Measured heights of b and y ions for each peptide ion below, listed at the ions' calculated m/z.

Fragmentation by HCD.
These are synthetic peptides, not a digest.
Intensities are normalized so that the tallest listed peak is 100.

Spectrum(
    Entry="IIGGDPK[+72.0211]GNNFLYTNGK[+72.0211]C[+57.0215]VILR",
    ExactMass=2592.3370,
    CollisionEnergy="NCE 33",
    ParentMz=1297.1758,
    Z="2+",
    moz=[175.119, 227.175, 288.203, 341.218, 401.287, 456.245, 500.355, 553.298, 753.414, 917.524, 924.479, 1185.590, 1298.674],
    abundance=[100, 49, 61, 11, 67, 43, 21, 14, 34, 33, 18, 24, 76],
    label=["y1", "b2", "y2", "b4", "y3", "b5", "y4", "b6", "b7", "y7", "b9", "b11", "b12"]
)

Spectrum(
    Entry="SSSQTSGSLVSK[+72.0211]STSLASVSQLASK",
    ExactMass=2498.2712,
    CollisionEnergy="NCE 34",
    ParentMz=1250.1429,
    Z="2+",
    moz=[147.113, 234.145, 305.182, 418.266, 633.357, 819.457, 890.494, 1278.690, 1478.806, 1565.838, 1664.906],
    abundance=[55, 45, 39, 68, 100, 61, 100, 69, 43, 89, 42],
    label=["y1", "y2", "y3", "y4", "y6", "y8", "y9", "y13", "y14", "y15", "y16"]
)

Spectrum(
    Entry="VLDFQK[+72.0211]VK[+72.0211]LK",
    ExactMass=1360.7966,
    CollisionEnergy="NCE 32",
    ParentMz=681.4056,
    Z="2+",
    moz=[147.113, 213.160, 260.197, 328.187, 460.313, 517.816, 559.381, 575.329, 631.871, 759.497, 803.430, 887.556, 1034.625, 1149.651, 1262.735],
    abundance=[79, 37, 5, 42, 39, 16, 40, 9, 5, 39, 7, 52, 33, 100, 17],
    label=["y1", "b2", "y2", "b3", "y3", "y7(2+)", "y4", "y8(2+)", "y9(2+)", "y5", "b6", "y6", "y7", "y8", "y9"]
)

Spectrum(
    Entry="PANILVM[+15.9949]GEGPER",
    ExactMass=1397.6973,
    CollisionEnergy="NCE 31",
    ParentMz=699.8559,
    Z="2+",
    moz=[169.097, 175.119, 283.140, 396.171, 396.224, 401.214, 458.236, 509.308, 608.377, 644.300, 651.330, 755.412, 791.335, 890.404, 1003.488, 1116.572, 1230.615, 1301.652],
    abundance=[100, 64, 85, 6, 35, 20, 31, 24, 3, 21, 4, 1, 32, 28, 52, 8, 2, 5],
    label=["b2", "y1", "b3", "y7(2+)", "b4", "y3", "y4", "b5", "b6", "y6", "y12(2+)", "b7", "y7", "y8", "y9", "y10", "y11", "y12"]
)